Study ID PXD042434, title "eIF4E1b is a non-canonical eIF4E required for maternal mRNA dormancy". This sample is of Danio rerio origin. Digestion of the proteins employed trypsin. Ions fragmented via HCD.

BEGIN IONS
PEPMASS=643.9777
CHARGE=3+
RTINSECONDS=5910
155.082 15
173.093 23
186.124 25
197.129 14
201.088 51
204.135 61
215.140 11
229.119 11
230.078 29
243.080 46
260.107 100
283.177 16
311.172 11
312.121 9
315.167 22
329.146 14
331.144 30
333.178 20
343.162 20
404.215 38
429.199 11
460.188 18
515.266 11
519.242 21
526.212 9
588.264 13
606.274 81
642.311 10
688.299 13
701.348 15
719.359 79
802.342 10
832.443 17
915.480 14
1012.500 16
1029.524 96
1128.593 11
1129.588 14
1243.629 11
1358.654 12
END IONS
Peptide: MQAELDNVNT[Dehydrated]LLSDAEGK - 90%
PTMs: dehydration on T10 | Chemical formula: C80H132N22O31S | Monoisotopic mass: 1928.9150 Da | Bonds covered: 14 of 17 | Protein match: Myosin-9 isoform X1 (myh9b, A0AC58J082) | Taxon: Danio rerio | Order not fixed by the main ion series: M1-Q2, L5-D6, G17-K18
Fragment annotation: int(AE-28) 173.093, y2-18 186.124, int(T[Dehydrated]L) 197.129, int(AE) 201.088, y2 204.135, int(LD) 229.119, int(DN) 230.078, b2-17 243.080, b2 260.107, int(NT[Dehydrated]L) 311.172, y3-18 315.167, int(QAE) 329.146, b3 331.144, y3 333.178, int(LDN) 343.162, y4 404.215, int(AELD) 429.199, b4 460.188, y10^2 515.266, y5 519.242, y6-18 588.264, y6 606.274, b6 688.299, y7-18 701.348, y7 719.359, b7 802.342, y8 832.443, y9 915.480, y10-17 1012.500, y10 1029.524, y11 1128.593, y11 isotope 1129.588